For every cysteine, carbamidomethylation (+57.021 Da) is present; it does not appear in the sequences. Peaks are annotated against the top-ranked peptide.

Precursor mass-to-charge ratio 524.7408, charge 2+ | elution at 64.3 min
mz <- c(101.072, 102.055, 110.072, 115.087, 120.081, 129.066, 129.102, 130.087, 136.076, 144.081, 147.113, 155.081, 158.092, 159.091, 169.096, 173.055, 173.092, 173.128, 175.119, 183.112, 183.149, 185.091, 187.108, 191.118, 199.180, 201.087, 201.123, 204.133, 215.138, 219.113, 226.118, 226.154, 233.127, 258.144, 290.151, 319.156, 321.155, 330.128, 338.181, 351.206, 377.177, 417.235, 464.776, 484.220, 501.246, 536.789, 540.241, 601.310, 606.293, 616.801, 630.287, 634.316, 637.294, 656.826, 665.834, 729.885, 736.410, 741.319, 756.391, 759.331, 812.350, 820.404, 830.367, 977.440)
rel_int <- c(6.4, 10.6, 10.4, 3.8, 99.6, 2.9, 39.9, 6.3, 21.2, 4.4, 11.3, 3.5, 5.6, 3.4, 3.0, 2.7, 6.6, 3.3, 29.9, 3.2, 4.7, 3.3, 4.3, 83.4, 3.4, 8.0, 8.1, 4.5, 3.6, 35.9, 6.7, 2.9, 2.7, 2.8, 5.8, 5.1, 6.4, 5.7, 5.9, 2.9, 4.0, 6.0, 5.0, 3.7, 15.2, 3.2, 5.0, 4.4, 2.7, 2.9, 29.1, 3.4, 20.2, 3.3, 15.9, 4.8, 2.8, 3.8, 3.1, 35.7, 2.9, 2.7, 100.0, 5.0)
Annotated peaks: 175.119: y1, 338.181: y2, 501.246: y3, 630.287: y4, 759.331: y5, 830.367: y6, 977.440: y7, 219.113: b2, 290.151: b3, 158.092: y1-17, 321.155: y2-17, 484.220: y3-17, 741.319: y5-18, 812.350: y6-18, 191.118: a2, 173.092: int. AE-28, 201.087: int. AE, 330.128: int. AEE, 102.055: immonium E, 120.081: immonium F, 136.076: immonium Y
Best match: AFAEEYYR
Estimated confidence: 99%
Modifications: none | Calculated monoisotopic mass: 1047.4662 Da | Mass error: +0.8 ppm | Intensity explained: 68% | Bonds covered: 7 of 7 | Protein's organism: Mus musculus | Precursor neutral mass: 1047.467 Da | Order taken from the database: none

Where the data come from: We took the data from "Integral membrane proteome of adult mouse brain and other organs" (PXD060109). Taxonomy: Mus musculus. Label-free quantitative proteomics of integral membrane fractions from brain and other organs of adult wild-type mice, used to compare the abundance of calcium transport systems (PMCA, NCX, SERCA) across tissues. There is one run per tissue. Experimental condition: genotype: wild type; material: kidney; extract: integral membrane fraction (carbonate-extracted); time: adult. The digest was prepared with trypsin.